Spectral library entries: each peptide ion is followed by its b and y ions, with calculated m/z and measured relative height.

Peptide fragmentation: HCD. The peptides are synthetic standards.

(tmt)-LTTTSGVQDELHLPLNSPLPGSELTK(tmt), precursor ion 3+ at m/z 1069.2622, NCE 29
	[343.2543,4.3] "b(1)+"
	[376.2757,6.5] "y(1)+"
	[444.3019,2.2] "b(2)+"
	[477.3234,4.3] "y(2)+"
	[480.7818,4.3] "y(7)++"
	[545.3496,2.2] "b(3)+"
	[590.4075,6.5] "y(3)+"
	[646.3973,4.3] "b(4)+"
	[719.4501,2.2] "y(4)+"
	[733.4293,4.3] "b(5)+"
	[756.3988,100.0] "b(12)++"
	[790.4508,4.3] "b(6)+"
	[791.4561,26.1] "y(13)++"
	[806.4821,2.2] "y(5)+"
	[812.9408,63.0] "b(13)++"
	[847.9982,8.7] "y(14)++"
	[861.4672,2.2] "b(14)++"
	[863.5035,4.3] "y(6)+"
	[889.5192,13.0] "b(7)+"
	[916.5276,6.5] "y(15)++"
	[918.0092,8.7] "b(15)++"
	[960.5563,52.2] "y(7)+"
	[973.0696,4.3] "y(16)++"
	[975.0307,10.9] "b(16)++"
	[1017.5778,6.5] "b(8)+"
	[1018.5467,13.0] "b(17)++"
	[1037.5909,4.3] "y(17)++"
	[1073.6404,4.3] "y(8)+"
	[1123.6151,10.9] "b(19)++"
	[1132.6047,13.0] "b(9)+"
	[1170.6931,34.8] "y(9)+"
	[1257.7252,15.2] "y(10)+"
	[1261.6473,21.7] "b(10)+"
	[1371.7681,10.9] "y(11)+"
	[1374.7314,50.0] "b(11)+"
	[1484.8522,6.5] "y(12)+"
	[1511.7903,13.0] "b(12)+"
	[1581.9049,78.3] "y(13)+"
	[1624.8744,10.9] "b(13)+"
	[1694.9890,6.5] "y(14)+"

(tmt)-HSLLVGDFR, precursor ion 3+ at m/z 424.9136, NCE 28
	[175.1190,5.0] "y(1)+"
	[184.1182,3.0] "b(1)++"
	[227.6342,15.0] "b(2)++"
	[284.1762,27.0] "b(3)++"
	[297.1557,4.0] "y(5)++"
	[322.1874,100.0] "y(2)+"
	[340.7183,17.0] "b(4)++"
	[367.2291,15.0] "b(1)+"
	[437.2143,3.0] "y(3)+"
	[454.2611,41.0] "b(2)+"
	[494.2358,51.0] "y(4)+"
	[567.3452,54.0] "b(3)+"
	[593.3042,46.0] "y(5)+"
	[680.4293,21.0] "b(4)+"
	[706.3882,18.0] "y(6)+"

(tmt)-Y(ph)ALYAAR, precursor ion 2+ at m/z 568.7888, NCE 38
	[175.1190,100.0] "y(1)+"
	[246.1561,20.0] "y(2)+"
	[317.1932,27.0] "y(3)+"
	[473.1999,20.0] "b(1)+"
	[480.2565,18.0] "y(4)+"
	[544.2370,31.0] "b(2)+"
	[593.3406,7.0] "y(5)+"
	[657.3210,76.0] "b(3)+"
	[664.3777,15.0] "y(6)+"
	[820.3844,51.0] "b(4)+"
	[891.4215,41.0] "b(5)+"
	[962.4586,17.0] "b(6)+"

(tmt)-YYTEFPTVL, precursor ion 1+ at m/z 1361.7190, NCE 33
	[231.1703,1.0] "y(2)+"
	[393.2336,27.0] "b(1)+"
	[429.2708,6.0] "y(4)+"
	[556.2969,25.0] "b(2)+"
	[576.3392,2.0] "y(5)+"
	[657.3445,23.0] "b(3)+"
	[786.3871,100.0] "b(4)+"
	[933.4556,57.0] "b(5)+"
	[1030.5083,4.0] "b(6)+"
	[1131.5560,10.0] "b(7)+"
	[1230.6244,5.0] "b(8)+"

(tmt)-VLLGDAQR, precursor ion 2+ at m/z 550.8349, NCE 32
	[175.1190,30.0] "y(1)+"
	[303.1775,2.0] "y(2)+"
	[329.2386,29.0] "b(1)+"
	[374.2146,94.0] "y(3)+"
	[442.3227,21.0] "b(2)+"
	[489.2416,2.0] "y(4)+"
	[546.2631,11.0] "y(5)+"
	[555.4067,18.0] "b(3)+"
	[612.4282,7.0] "b(4)+"
	[659.3471,13.0] "y(6)+"
	[727.4551,100.0] "b(5)+"
	[772.4312,36.0] "y(7)+"
	[798.4922,20.0] "b(6)+"
	[926.5508,16.0] "b(7)+"

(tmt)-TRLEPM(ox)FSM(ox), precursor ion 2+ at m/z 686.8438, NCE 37
	[166.0532,45.2] "y(1)+"
	[253.0853,46.8] "y(2)+"
	[331.2179,9.7] "b(1)+"
	[365.2265,100.0] "b(4)++"
	[400.1537,8.1] "y(3)+"
	[413.7528,43.6] "b(5)++"
	[487.2705,43.6] "b(6)++"
	[560.8047,12.9] "b(7)++"
	[600.4031,9.7] "b(3)+"
	[604.3207,14.5] "b(8)++"
	[644.2418,4.8] "y(5)+"
	[729.4457,83.9] "b(4)+"
	[826.4984,12.9] "b(5)+"
	[973.5338,14.5] "b(6)+"

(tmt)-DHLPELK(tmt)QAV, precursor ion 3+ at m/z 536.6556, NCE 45
	[118.0863,4.0] "y(1)+"
	[189.1234,1.0] "y(2)+"
	[241.6317,10.0] "b(2)++"
	[298.1737,4.0] "b(3)++"
	[345.1971,66.0] "b(1)+"
	[346.7001,1.0] "b(4)++"
	[411.2214,4.0] "b(5)++"
	[482.2561,100.0] "b(2)+"
	[595.3401,25.0] "b(3)+"
	[646.3923,2.0] "b(7)++"
	[674.4398,5.0] "y(4)+"
	[787.5239,3.0] "y(5)+"
	[821.4355,1.0] "b(5)+"
	[916.5665,2.0] "y(6)+"
	[1013.6193,1.0] "y(7)+"

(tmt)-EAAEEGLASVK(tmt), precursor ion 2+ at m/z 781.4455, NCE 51
	[359.2128,100.0] "b(1)+"
	[376.2757,24.0] "y(1)+"
	[430.2499,71.0] "b(2)+"
	[475.3441,4.0] "y(2)+"
	[501.2870,40.0] "b(3)+"
	[562.3762,5.0] "y(3)+"
	[602.3428,15.0] "y(10)++"
	[630.3297,33.0] "b(4)+"
	[633.4133,3.0] "y(4)+"
	[759.3722,19.0] "b(5)+"
	[816.3937,24.0] "b(6)+"
	[929.4777,4.0] "b(7)+"